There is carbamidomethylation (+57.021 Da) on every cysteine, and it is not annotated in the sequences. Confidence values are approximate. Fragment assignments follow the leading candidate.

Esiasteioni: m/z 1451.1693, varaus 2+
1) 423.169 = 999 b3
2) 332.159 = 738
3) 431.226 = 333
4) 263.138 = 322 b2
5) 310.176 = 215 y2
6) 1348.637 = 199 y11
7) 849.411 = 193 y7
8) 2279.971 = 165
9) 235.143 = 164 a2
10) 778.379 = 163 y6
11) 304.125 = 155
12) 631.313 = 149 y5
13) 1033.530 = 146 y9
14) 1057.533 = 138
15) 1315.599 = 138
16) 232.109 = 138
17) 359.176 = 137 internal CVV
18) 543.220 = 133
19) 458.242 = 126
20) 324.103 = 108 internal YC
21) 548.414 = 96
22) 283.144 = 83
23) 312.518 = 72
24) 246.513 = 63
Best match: VYCVVGDGESTEGSIWEALAFSSFYK
Estimated confidence: high, 90%
Formula: C132H189N29O43S | Calculated monoisotopic mass: 2900.3215 Da | Precursor error: +0.9 ppm | Backbone bonds with an ion: 8 of 25 | Species: Schistosoma mansoni | Neutral mass: 2900.324 Da

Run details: The sample was sourced from Schistosoma mansoni. Experimental condition: material: male posterior third (back end); time: adult, 45 days after mouse infection; sex: male. Digestion protease: trypsin.